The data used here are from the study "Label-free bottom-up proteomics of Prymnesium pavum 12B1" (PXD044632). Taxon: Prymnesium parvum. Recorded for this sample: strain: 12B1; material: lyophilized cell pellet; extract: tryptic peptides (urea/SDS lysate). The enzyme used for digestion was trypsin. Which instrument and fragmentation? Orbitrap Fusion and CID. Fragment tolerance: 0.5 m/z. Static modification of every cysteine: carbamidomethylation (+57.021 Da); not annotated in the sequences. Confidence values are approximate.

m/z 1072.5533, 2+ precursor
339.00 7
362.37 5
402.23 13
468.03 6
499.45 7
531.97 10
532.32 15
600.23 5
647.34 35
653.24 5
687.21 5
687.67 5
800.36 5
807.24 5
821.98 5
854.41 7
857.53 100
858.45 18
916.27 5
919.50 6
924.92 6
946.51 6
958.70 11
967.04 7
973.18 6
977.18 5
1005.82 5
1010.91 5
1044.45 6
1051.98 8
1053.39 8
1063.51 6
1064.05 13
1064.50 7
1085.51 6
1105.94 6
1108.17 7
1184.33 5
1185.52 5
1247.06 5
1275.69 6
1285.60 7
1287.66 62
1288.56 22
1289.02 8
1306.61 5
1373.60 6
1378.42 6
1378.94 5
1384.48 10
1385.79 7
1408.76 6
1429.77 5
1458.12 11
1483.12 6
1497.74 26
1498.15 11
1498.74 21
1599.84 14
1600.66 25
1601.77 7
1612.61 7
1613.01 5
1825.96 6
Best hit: FRLDDIVGQQDGIGVENLR, 0.99
Modified residues: none | Molecular formula: C92H150N28O31 | Monoisotopic mass: 2143.1022 Da | Mass error: -4.7 ppm | Explained intensity: 49% | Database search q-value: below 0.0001 | From protein: Acetyl-CoA carboxylase (AB1Y20_014521, A0AB34IBJ9) | Precursor neutral mass: 2143.092 Da | Order not shown by the fragments: F1-D4, G8-Q9, Q10-D11, G14-E16, N17-R19
Assignments:
402.23: y3
532.32: b4
647.34: b5
687.21: y6
800.36: y7
857.53: y8
858.45: y8 isotope
1044.45: b9
1063.51: precursor-H2O^2
1285.60: y12
1287.66: b11
1288.56: b11 isotope
1384.48: y13
1429.77: a13
1497.74: y14 or b14-NH3
1613.01: y15